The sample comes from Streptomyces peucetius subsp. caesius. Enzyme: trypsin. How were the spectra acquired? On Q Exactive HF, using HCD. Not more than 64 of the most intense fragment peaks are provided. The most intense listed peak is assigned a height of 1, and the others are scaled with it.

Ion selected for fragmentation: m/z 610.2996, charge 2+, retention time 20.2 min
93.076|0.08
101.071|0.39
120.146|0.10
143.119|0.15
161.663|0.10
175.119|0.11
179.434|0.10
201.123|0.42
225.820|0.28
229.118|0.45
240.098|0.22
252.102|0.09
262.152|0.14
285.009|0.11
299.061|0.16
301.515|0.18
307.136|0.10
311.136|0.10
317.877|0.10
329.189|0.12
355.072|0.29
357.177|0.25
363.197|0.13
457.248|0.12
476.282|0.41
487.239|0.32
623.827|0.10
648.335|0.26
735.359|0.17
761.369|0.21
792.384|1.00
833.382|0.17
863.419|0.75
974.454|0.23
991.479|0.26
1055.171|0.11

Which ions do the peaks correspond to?
y1 +R 175.119
y2 +S 262.152
y3 +T 363.197
y4 +L 476.282
y6 +GD 648.335
y7 +S 735.359
y8 +G 792.384
y9 +A 863.419
y10 +Q 991.479
b2 +VE 229.118
b3 +Q 357.177
y10-NH3 974.454
y10-H2O++ 487.239
a2 201.123
imm(Q) 101.071

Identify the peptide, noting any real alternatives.
VEQAGSGDLTSR - 0.99